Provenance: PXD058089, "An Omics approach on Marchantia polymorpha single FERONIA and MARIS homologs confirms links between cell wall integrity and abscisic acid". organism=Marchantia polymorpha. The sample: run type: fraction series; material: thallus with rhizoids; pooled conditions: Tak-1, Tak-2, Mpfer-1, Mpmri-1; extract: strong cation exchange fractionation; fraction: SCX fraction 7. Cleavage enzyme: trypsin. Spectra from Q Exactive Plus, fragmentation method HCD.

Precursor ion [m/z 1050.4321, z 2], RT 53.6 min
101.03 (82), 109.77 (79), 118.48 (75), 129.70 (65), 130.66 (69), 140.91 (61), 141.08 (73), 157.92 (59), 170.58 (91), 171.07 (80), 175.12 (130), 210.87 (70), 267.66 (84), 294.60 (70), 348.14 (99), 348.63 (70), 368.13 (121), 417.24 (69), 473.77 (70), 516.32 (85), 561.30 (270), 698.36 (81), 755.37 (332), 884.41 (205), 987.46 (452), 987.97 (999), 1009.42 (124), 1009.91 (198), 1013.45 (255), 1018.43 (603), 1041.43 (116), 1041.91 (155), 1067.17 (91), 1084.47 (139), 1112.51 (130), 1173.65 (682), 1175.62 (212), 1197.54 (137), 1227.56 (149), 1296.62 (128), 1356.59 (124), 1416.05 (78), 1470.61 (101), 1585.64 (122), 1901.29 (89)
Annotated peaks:
175.12 → y1
368.13 → b3
417.24 → y3
561.30 → y5
698.36 → y6
755.37 → y7
884.41 → y8
1013.45 → y9
1018.43 → precursor-CH4SO²⁺
1041.43 → precursor-H2O²⁺
1041.91 → precursor-NH3²⁺
1112.51 → y10
1227.56 → y11
1356.59 → y12
1470.61 → y13
1585.64 → y14
Likeliest peptide: YGM(+15.99)FDNEDVEEGHGSLER [99%]
Chemical formula: C87H126N24O35S
Monoisotopic mass: 2098.8538 Da
Mass error: -2.0 ppm
Explained intensity: 39%
Source protein: Uncharacterized protein (Mp_1g18680, A0AAF6ARM8)
Species: Marchantia polymorpha
Neutral mass: 2098.850 Da
Stretches of unproven order: Y1-M3, G14-S15, L16-E17